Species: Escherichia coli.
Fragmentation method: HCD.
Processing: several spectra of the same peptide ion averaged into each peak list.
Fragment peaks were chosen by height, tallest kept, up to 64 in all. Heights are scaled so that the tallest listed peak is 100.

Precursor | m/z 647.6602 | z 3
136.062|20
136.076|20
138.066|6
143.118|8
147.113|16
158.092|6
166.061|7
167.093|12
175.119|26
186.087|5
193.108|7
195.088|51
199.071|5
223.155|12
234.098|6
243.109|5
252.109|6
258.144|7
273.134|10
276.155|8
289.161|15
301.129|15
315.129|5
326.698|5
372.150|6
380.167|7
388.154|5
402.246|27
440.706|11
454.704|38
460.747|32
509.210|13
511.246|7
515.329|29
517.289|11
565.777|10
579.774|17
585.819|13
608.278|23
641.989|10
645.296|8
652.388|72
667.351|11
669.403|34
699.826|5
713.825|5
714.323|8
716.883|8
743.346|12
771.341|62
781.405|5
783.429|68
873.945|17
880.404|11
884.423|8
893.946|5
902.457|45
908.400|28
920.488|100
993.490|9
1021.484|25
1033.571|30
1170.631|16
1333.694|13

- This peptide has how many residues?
  Its length is 17 residues.

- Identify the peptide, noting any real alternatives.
  1. HGGQEVYHIHMHLLGGR 99%

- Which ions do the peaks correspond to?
    136.076 imm(Y)
  158.092 y_1-NH3
  167.093 a_2
  175.119 y_1
  186.087 internal GQ
  195.088 b_2
  234.098 b_3-H2O
  243.109 internal GGQ
  252.109 b_3
  273.134 internal YH-CO
  289.161 y_3
  301.129 internal YH
  315.129 internal GQE
  326.698 y_6(2+)
  372.150 internal GGQE
  380.167 b_4
  402.246 y_4
  454.704 b_8(2+)
  460.747 y_8(2+)
  509.210 b_5
  511.246 b_9(2+)
  515.329 y_5
  517.289 y_9(2+)
  579.774 b_10(2+)
  585.819 y_10(2+)
  608.278 b_6
  641.989 precursor-NH3(3+)
  645.296 b_11(2+)
  652.388 y_6
  667.351 y_11(2+)
  713.825 b_12(2+)
  716.883 y_12(2+)
  743.346 a_7
  771.341 b_7
  781.405 y_13(2+)
  783.429 y_7
  873.945 y_15(2+)
  880.404 a_8
  893.946 y_16-NH3(2+)
  902.457 y_16(2+)
  908.400 b_8
  920.488 y_8
  993.490 a_9
  1021.484 b_9
  1033.571 y_9
  1170.631 y_10
  1333.694 y_11

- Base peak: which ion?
  That peak, m/z 920.488, is y_8: the last 8 residues (HMHLLGGR), charge 1+.